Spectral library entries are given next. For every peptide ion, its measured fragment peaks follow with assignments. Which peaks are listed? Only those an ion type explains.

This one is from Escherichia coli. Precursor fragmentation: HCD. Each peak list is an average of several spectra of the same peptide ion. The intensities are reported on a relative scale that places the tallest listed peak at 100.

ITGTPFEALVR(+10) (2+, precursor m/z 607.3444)
-----
[102.0550,24] "imm(E)"
[120.0807,96] "imm(F)"
[185.1270,72] "y1"
[187.1437,54] "a2"
[197.1280,53] "b2-H2O"
[215.1384,36] "b2"
[254.1492,24] "b3-H2O"
[374.1698,29] "internal PFE"
[445.2071,31] "internal PFEA"
[468.3157,41] "y4"
[597.3583,29] "y5"
[744.4257,36] "y6"
[841.4785,100] "y7"
[999.5476,34] "y9"
[1000.5491,36] "y9 M+1"
[1100.5961,18] "y10"
[1101.5963,18] "y10 M+1"
-----
Est. probability: 99%

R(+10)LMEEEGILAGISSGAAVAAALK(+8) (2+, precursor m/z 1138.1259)
-----
[137.1161,89] "y1-H2O"
[143.0811,22] "internal AA"
[155.1266,100] "y1"
[183.1123,12] "internal IS-H2O"
[201.1228,17] "internal IS"
[214.1180,41] "internal AAA"
[216.0972,22] "internal SGA"
[250.1997,13] "y2-H2O"
[258.1440,12] "internal GIS"
[268.2102,68] "y2"
[287.1338,14] "internal SGAA"
[303.1288,14] "internal SSGA"
[339.2471,53] "y3"
[410.2840,53] "y4"
[481.3211,51] "y5"
[540.2818,21] "b4"
[580.3891,16] "y6"
[605.3104,53] "b11++"
[661.8526,28] "b12++"
[669.3239,21] "b5"
[696.3638,12] "b13-H2O++"
[705.3685,31] "b13++"
[768.3900,33] "b15-H2O++"
[798.3662,30] "b6"
[812.9138,15] "b16++"
[855.3874,32] "b7"
[940.4773,34] "a8"
[950.4531,13] "b8-H2O"
[968.4718,94] "b8"
[1053.5612,24] "a9"
[1081.5562,66] "b9"
[1124.5951,18] "a10"
[1152.5927,65] "b10"
[1209.6143,100] "b11"
[1294.7032,31] "a12"
[1322.6982,46] "b12"
[1695.8571,13] "b17"
-----
Est. probability: 99%

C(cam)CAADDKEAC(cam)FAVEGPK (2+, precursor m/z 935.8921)
-----
[120.0813,25] "imm(F)"
[129.1027,93] "y1-H2O"
[130.0865,14] "y1-NH3"
[147.1133,33] "y1"
[226.1549,16] "y2-H2O"
[244.1659,56] "y2"
[258.1115,12] "internal AAD"
[301.1875,100] "y3"
[412.2205,20] "y4-H2O"
[430.2327,44] "y4"
[529.2991,21] "y5"
[600.3348,22] "y6"
[618.3105,32] "y11++"
[675.8221,21] "y12++"
[747.4063,22] "y7"
[907.4354,28] "y8"
[978.4736,50] "y9"
[1235.6007,23] "y11"
[1350.6335,14] "y12"
[1465.6562,15] "y13"
-----
Est. probability: 99%

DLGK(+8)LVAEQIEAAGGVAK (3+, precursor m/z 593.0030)
-----
[101.0711,79] "imm(Q)"
[102.0551,29] "imm(E)"
[129.1021,100] "y1-H2O"
[130.0862,55] "y1-NH3"
[147.1125,52] "y1"
[200.1392,14] "y2-H2O"
[201.1232,20] "a2"
[218.1497,41] "y2"
[374.2394,18] "y4"
[431.2602,29] "y5"
[502.2984,26] "y6"
[573.3352,36] "y7"
[702.3765,38] "y8"
[815.4617,40] "y9"
[943.5170,14] "y10"
-----
Est. probability: 99%